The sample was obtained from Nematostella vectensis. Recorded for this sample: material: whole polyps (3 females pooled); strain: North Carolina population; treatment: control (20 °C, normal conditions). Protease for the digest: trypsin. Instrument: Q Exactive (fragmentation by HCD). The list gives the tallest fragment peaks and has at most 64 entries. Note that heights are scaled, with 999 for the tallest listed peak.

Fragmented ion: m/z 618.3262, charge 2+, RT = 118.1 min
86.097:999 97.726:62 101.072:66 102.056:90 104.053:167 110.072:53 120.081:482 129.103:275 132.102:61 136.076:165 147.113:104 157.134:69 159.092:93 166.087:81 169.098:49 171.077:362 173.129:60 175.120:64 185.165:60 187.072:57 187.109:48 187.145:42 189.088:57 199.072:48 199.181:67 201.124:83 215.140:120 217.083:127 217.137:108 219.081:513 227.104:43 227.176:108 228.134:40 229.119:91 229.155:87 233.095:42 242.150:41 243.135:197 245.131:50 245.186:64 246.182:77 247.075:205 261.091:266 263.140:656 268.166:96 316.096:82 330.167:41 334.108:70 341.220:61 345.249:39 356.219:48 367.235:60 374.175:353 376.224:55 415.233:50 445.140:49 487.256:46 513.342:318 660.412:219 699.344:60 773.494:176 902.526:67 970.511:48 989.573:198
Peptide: DMSELFPAVVK [high, 99%]
PTMs: none
Formula: C56H90N12O17S
Monoisotopic mass: 1234.6268 Da
Neutral mass: 1234.638 Da
Order not fixed by the main ion series: D1-M2, P7-A8
Ions assigned: 86.10 [imm. L/I], 102.06 [imm. E], 104.05 [imm. M], 120.08 [imm. F], 129.10 [y1-H2O], 147.11 [y1], 169.10 [int. PA], 189.09 [int. SE-CO], 199.07 [int. SE-H2O], 215.14 [int. EL-CO], 217.08 [int. SE], 219.08 [a2], 229.16 [y2-NH3], 243.14 [int. EL], 245.13 [int. FP], 246.18 [y2], 247.08 [b2], 268.17 [int. PAV], 316.10 [b3-H2O], 330.17 [int. SEL], 334.11 [b3], 345.25 [y3], 367.24 [int. PAVV], 415.23 [int. FPAV], 445.14 [b4-H2O], 487.26 [int. ELFP], 513.34 [y5], 660.41 [y6], 773.49 [y7], 989.57 [y9]